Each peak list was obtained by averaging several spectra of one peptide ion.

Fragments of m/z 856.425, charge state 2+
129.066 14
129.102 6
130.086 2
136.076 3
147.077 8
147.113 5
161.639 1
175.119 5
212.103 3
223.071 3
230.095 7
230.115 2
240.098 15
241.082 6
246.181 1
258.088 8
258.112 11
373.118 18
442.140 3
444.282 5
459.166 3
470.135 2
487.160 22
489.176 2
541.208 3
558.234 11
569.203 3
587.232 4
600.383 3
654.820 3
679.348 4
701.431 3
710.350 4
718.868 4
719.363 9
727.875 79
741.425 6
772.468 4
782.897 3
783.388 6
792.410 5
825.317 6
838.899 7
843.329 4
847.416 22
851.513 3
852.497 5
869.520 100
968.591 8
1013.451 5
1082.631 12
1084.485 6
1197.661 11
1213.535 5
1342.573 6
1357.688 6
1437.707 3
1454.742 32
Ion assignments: y1 +K at 147.113, y2 +V at 246.181, y4 +PT at 444.282, y5 +R at 600.383, y6 +T at 701.431, y7 +A at 772.468, y8 +P at 869.520, y9 +V at 968.591, y10 +N at 1082.631, y11 +D at 1197.661, y12 +C[Carbamidomethyl] at 1357.688, y12++ at 679.348, y13 +P at 1454.742, y13++ at 727.875, b2 +EQ at 258.112, b7 at 843.329, y1-H2O at 129.102, y1-NH3 at 130.086, y8-H2O at 851.513, y8-NH3 at 852.497, y13-NH3 at 1437.707, y13-H2O++ at 718.868, y13-NH3++ at 719.363, y14-H2O++ at 782.897, b2-H2O at 240.098, b2-NH3 at 241.082, b7-H2O at 825.317, a2 at 230.115, parent-H2O++ at 847.416, int(PC[Carbamidomethyl]-CO) at 230.095, int(PC[Carbamidomethyl]) at 258.088, int(PC[Carbamidomethyl]D) at 373.118, int(PC[Carbamidomethyl]DN) at 487.160, int(C[Carbamidomethyl]DNV) at 489.176, y14-H2O++ isotope at 783.388
Call: EQPC[Carbamidomethyl]DNVPATRPTVK 99%
Modified residues: carbamidomethylation on C4 | Molecular formula: C71H118N22O25S | Calculated mass: 1710.8359 Da | Bond coverage: 12 of 14 | From protein: Periplasmic trehalase (treA, P13482) | Residues: 536-550

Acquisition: The analysed material came from Escherichia coli. Peptides were fragmented with HCD.